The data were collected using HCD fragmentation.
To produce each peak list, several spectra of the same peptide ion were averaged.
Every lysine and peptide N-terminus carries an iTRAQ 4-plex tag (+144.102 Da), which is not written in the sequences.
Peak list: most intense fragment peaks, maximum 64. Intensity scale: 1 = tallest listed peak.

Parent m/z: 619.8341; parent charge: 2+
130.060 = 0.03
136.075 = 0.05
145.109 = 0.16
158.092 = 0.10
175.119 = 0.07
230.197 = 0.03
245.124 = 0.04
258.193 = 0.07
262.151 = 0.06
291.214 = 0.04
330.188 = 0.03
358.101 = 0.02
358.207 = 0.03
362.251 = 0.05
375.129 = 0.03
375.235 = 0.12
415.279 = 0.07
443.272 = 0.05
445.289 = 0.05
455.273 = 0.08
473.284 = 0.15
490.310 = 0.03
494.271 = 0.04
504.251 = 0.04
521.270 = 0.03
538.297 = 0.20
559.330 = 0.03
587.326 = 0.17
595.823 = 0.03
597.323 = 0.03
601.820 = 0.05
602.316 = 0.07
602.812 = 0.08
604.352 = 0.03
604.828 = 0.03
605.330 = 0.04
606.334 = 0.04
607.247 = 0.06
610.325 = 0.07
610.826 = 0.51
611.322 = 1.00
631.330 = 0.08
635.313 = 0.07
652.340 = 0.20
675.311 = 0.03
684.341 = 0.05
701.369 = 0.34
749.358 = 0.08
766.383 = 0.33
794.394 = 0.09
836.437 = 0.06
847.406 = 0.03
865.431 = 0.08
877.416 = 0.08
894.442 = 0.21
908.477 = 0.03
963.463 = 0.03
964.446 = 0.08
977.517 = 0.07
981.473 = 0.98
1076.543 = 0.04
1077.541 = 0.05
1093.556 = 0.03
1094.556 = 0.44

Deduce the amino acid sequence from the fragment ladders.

The precursor at m/z 619.8341, charge 2+, has a neutral mass of 1237.654 Da.

Take water plus a proton (19.018) as the start and read the y series from the C-terminus:
y1 175.119: +156.101 = R
y2 262.151: +87.032 = S
y3 375.235: +113.084 = L/I
y4 538.297: +163.062 = Y
y5 652.340: +114.043 = N
y6 766.383: +114.043 = N
y7 894.442: +128.059 = Q
y8 981.473: +87.031 = S
The last y ion falls 257.19 short of MH+, which corresponds to L/I with the terminal +144.10

In the b series, reading runs from the N-terminus and begins at a proton (1.007):
b1 258.193: +257.186 = L/I with the terminal +144.10
b3 473.284: +215.091 = a gap that may be N + T, or Q + S (this step gives no order)
b4 587.326: +114.042 = N
b5 701.369: +114.043 = N
b7 977.517: +276.148 = a gap that may be L/I + Y (this step gives no order)
Last b ion to MH+ minus water: 243.13 = a gap that may be R + S (this step gives no order)

matched_peptide = LSQNNYLSR; calculated_mass = 1237.654 Da. Telling L from I takes more than these masses.

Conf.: 99%
Marked peaks:
y1 +R	175.119
y2 +S	262.151
y3 +L	375.235
y4 +Y	538.297
y5 +N	652.340
y6 +N	766.383
y7 +Q	894.442
y8 +S	981.473
b1 +L	258.193
b3 +SQ	473.284
b4 +N	587.326
b5 +N	701.369
b7 +YL	977.517
y1-NH3	158.092
y2-NH3	245.124
y3-NH3	358.207
y4-NH3	521.270
y5-NH3	635.313
y6-NH3	749.358
y7-NH3	877.416
y8-H2O	963.463
y8-NH3	964.446
b3-H2O	455.273
b5-NH3	684.341
b6-NH3	847.406
a1	230.197
a3	445.289
a4	559.330
p-H2O++	610.826
p-NH3++	611.322
imm(Y)	136.075
whole tag	145.109